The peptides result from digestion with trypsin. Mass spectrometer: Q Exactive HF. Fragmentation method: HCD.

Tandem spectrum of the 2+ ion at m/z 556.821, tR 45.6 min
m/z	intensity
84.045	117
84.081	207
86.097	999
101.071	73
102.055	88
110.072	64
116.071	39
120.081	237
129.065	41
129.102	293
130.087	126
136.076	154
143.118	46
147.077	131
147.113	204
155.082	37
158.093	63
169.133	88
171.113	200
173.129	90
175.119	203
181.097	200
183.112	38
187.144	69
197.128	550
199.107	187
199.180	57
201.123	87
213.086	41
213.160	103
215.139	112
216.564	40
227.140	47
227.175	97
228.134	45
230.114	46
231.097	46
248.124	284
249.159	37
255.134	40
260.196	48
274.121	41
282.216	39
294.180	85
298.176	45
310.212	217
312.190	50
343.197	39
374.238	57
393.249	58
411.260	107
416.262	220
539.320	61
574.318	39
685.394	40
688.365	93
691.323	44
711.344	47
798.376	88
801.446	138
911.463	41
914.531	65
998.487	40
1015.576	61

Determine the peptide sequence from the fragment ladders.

For the precursor at m/z 556.821 in charge state 2+, the neutral mass is 1111.627 Da.

y ladder from the C-terminus, baseline water + proton = 19.018:
y1 147.113: +128.095 = K
y2 260.196: +113.083 = L/I
y3 374.238: +114.042 = N
y5 574.318: +200.080 = perhaps A + E (order unknown)
y6 688.365: +114.047 = N
y7 801.446: +113.081 = L/I
y8 914.531: +113.085 = L/I
y9 1015.576: +101.045 = T
The last y ion falls 97.06 short of MH+, which corresponds to P

We read the b series from the N-terminus, starting from a proton (1.007):
b2 199.107: +198.100 = perhaps P + T (order unknown)
b3 312.190: +113.083 = L/I
b5 539.320: +227.130 = perhaps A + R, or L/I + N, or Q + V (order unknown)

So far the sequence reads PTLLN{200.080}NLK, with masses in place of the unread parts. L is written for L/I.

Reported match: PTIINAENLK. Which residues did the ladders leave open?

Gap 200.080 -> AE (200.080)
Whole peptide: calculated 1111.624 Da, measured 1111.627.

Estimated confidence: very strong
Fragment assignments: [(84.045, "imm(E-H2O)"), (84.081, "imm(K-NH3)"), (86.097, "imm(L/I)"), (102.055, "imm(E)"), (129.102, "y1-H2O"), (130.087, "y1-NH3"), (147.113, "y1"), (171.113, "a2"), (181.097, "b2-H2O"), (199.107, "b2"), (260.196, "y2"), (294.180, "b3-H2O"), (312.190, "b3"), (374.238, "y3"), (539.320, "b5"), (574.318, "y5"), (688.365, "y6"), (801.446, "y7"), (914.531, "y8"), (1015.576, "y9")]